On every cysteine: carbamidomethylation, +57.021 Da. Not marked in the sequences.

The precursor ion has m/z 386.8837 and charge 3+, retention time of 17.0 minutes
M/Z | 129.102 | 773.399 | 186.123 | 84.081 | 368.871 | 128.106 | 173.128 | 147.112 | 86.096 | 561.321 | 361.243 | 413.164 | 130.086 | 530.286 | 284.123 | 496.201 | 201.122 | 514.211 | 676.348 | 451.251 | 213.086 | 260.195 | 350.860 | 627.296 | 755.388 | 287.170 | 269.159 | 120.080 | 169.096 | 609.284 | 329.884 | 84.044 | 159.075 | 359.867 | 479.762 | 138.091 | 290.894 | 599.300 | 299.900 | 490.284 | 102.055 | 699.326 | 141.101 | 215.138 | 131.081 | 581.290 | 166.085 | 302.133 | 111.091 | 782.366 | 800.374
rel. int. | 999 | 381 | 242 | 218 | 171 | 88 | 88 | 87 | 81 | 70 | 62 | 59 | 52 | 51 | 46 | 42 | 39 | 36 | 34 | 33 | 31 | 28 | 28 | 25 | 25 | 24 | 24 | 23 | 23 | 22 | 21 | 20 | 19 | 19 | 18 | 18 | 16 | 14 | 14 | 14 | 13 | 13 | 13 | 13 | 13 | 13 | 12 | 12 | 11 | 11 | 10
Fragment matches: 147.112 y1 +K, 260.195 y2 +L, 361.243 y3 +T, 490.284 y4 +E, 561.321 y5 +A, 676.348 y6 +D, 773.399 y7 +P, 451.251 y8++ +K, 479.762 y9++ +G, 530.286 y10++ +T, 201.122 b2 +VT, 129.102 y1-H2O, 130.086 y1-NH3, 755.388 y7-H2O, 581.290 b6-NH3, 173.128 a2, 269.159 int. TGK-H2O, 284.123 int. PDA, 287.170 int. TGK, 302.133 int. AET, 413.164 int. PDAE, 514.211 int. PDAET, 627.296 int. PDAETL, 84.044 immonium E-H2O, 84.081 immonium K-NH3, 86.096 immonium L/I, 102.055 immonium E
Putative peptide: VTGKPDAETLK
Match confidence: 0.99
Other possibilities: -
Elemental formula: C50H87N13O18
Monoisotopic mass: 1157.6292 Da
Precursor error: +0.1 ppm
Matched intensity: 74%
Source protein: Interstitial collagenase (MMP1, P03956)
Position in protein: 75-85
Organism: Homo sapiens
Order not fixed by the main ion series: none

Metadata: Sample: Homo sapiens. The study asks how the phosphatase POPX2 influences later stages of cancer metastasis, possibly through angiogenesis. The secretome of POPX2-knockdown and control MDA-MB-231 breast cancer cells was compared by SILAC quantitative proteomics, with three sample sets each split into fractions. Experimental condition: strain: MDA-MB-231; material: conditioned medium (secretome); method: SILAC, Q Exactive. Cleaved with trypsin. Fragmented using HCD.